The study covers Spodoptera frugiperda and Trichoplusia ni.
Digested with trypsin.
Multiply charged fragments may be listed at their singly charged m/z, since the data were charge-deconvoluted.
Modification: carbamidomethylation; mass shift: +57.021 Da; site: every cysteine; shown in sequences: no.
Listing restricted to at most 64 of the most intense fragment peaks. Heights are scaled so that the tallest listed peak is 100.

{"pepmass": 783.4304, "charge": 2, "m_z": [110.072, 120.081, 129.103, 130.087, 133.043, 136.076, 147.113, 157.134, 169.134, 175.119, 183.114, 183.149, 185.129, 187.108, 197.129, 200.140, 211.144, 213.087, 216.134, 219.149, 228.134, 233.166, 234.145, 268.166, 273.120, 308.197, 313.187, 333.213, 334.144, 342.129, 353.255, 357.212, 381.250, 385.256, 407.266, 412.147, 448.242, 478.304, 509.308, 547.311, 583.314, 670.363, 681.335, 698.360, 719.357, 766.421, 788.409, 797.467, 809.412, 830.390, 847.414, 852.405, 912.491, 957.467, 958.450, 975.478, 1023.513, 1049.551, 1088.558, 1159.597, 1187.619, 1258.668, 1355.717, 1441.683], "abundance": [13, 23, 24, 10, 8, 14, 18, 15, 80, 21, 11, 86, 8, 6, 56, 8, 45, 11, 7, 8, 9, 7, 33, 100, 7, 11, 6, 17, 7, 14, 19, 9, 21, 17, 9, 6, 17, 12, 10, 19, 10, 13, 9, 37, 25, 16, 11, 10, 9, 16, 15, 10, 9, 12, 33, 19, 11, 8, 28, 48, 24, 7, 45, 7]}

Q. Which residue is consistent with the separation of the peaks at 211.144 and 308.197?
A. The peaks are 97.053 apart, matching proline (P) with residue mass 97.053.

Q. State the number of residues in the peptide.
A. It contains 15 residues.

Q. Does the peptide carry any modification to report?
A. Modifications to report: none.

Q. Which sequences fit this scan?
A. PLPVAIQQGDVDVSK (prob. 99%)

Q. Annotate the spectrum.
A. 129.103 y1-H2O, 130.087 y1-NH3, 147.113 y1, 157.134 int(AI-CO), 169.134 int(PV-CO), 183.149 a2, 185.129 int(AI), 187.108 int(VS), 197.129 int(PV), 211.144 b2, 216.134 y2-H2O, 234.145 y2, 268.166 int(PVA), 308.197 b3, 313.187 int(AIQ), 333.213 y3, 381.250 int(LPVA), 407.266 b4, 448.242 y4, 478.304 b5, 509.308 int(PVAIQ), 547.311 y5, 719.357 y7, 830.390 y8-NH3, 847.414 y8, 957.467 y9-H2O, 958.450 y9-NH3, 975.478 y9, 1088.558 y10, 1159.597 y11, 1258.668 y12, 1355.717 y13

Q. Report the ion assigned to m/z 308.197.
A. m/z 308.197 is b3: the first 3 residues (PLP), charge 1+.

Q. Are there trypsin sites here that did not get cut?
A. It has none.